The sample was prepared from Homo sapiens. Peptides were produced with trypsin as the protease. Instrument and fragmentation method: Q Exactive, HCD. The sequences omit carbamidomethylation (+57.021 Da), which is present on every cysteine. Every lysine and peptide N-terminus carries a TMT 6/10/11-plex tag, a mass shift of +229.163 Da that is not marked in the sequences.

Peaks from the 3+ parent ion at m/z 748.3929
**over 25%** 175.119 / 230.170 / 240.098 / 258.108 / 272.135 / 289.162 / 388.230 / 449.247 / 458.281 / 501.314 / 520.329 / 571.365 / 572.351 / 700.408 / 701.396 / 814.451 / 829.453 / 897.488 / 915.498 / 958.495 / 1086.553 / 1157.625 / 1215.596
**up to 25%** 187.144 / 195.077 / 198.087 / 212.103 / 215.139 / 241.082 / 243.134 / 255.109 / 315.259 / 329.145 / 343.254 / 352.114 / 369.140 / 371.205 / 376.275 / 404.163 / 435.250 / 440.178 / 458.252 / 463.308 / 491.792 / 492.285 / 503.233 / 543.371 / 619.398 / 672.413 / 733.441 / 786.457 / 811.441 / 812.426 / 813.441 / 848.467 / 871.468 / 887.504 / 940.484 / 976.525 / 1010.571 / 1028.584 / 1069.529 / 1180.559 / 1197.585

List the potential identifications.
IDLENTLEQEQEALVNR (near certain)

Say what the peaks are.
700.408 (b4); 814.451 (b5); 458.281 (b2); 915.498 (b6); 572.351 (y5); 571.365 (b3); 897.488 (b6-H2O); 829.453 (y7); 701.396 (y6); 240.098 (int(EQ-H2O)); 388.230 (y3); 289.162 (y2); 1215.596 (y10); 958.495 (y8); 230.170 (intact tag); 175.119 (y1); 501.314 (y4); 258.108 (int(EQ)); 1086.553 (y9); 1157.625 (b8); 272.135 (y2-NH3); 887.504 (a6); 1028.584 (b7); 1069.529 (y9-NH3); 812.426 (y7-NH3); 343.254 (b1); 672.413 (a4); 786.457 (a5); 329.145 (int(QEA)); 1197.585 (y10-H2O); 1010.571 (b7-H2O); 243.134 (int(LE)); 315.259 (a1); 940.484 (y8-H2O); 215.139 (int(TL)); 371.205 (y3-NH3); 187.144 (int(TL-CO)); 543.371 (a3); 811.441 (y7-H2O)

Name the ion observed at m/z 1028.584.
m/z 1028.584: b7, the first 7 residues (IDLENTL), charge 1+.